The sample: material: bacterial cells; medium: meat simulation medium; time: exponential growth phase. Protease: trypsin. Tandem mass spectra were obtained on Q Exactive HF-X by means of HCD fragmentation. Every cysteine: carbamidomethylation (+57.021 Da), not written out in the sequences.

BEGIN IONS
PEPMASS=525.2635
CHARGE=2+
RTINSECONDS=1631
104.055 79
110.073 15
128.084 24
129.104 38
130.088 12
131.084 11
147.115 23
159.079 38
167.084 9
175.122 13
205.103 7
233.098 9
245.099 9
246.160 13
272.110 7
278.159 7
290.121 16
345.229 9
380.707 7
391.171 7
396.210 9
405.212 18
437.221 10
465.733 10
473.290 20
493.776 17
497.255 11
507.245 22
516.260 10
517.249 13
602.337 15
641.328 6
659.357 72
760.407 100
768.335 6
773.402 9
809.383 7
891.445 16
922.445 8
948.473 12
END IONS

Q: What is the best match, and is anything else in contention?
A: TGMTGEQVAR
Confidence: secure

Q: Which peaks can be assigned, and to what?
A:
ion	m/z
y1+ +R	175.122
y2+ +A	246.160
y3+ +V	345.229
y4+ +Q	473.290
y5+ +E	602.337
y6+ +G	659.357
y7+ +T	760.407
y7++	380.707
y8+ +M	891.445
y9+ +G	948.473
b2+ +TG	159.079
b3+ +M	290.121
b4+ +T	391.171
y8-H2O++	437.221
y9-H2O++	465.733
b3-H2O+	272.110
a2+	131.084
p-H2O++	516.260
internal MT-CO	205.103
internal MT	233.098
imm. M	104.055

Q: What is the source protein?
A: Putative metal-dependent protease/peptidase YugP (BTBSAS_110066, A0A2X0PY45, Brochothrix thermosphacta), residues 36 to 45 (not unique: other genes encoding it, 1).

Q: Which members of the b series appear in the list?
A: b2, b3 and b4.